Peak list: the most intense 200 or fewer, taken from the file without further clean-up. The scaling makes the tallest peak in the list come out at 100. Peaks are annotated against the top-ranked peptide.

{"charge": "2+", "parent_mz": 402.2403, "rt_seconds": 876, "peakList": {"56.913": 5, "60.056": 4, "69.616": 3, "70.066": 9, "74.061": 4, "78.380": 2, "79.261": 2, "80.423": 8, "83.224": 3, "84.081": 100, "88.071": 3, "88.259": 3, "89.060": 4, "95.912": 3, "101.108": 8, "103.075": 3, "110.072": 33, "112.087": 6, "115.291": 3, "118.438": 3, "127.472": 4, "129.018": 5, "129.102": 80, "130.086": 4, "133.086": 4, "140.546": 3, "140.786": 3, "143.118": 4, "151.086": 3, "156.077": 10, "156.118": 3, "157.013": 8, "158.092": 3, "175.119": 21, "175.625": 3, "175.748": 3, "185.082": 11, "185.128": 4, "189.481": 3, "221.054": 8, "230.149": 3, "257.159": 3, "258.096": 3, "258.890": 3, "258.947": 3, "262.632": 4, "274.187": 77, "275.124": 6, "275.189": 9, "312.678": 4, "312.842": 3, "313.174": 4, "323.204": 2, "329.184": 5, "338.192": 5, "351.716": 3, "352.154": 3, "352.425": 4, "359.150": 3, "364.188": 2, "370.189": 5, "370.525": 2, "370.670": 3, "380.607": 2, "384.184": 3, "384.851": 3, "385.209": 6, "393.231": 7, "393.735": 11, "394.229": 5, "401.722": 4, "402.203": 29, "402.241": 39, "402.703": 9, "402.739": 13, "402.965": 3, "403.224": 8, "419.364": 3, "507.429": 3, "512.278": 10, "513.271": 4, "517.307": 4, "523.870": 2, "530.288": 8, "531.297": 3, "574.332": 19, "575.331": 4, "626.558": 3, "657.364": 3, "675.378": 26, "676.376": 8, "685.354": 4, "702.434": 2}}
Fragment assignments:
175.119  y1 +R
274.187  y2 +V
517.307  y4 +KD
574.332  y5 +G
675.378  y6 +T
338.192  y6++
230.149  b2 +KT
530.288  b5 +GKD
158.092  y1-NH3
257.159  y2-NH3
657.364  y6-H2O
329.184  y6-H2O++
512.278  b5-H2O
513.271  b5-NH3
101.108  a1
393.231  precursor-H2O++
402.241  precursor++
74.061  Imm-T
84.081  Imm-K-NH3
112.087  Imm-R-NH3
275.189  y2 iso1
402.739  precursor++ iso1
575.331  y5 iso1
676.376  y6 iso1
Suggested sequence: KTGKDVR (98%)
Modifications: none; Formula: C33H62N12O11; Precursor mass error: -0.1 ppm; Matched intensity: 49%; Protein match: Endoplasmic reticulum chaperone BiP (HSPA5, P11021); Precursor neutral mass: 802.466 Da

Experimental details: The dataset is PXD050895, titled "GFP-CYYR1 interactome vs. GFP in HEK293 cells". Sample source (organism): Homo sapiens. The proteins were cleaved with trypsin. Acquired on Q Exactive HF-X with HCD.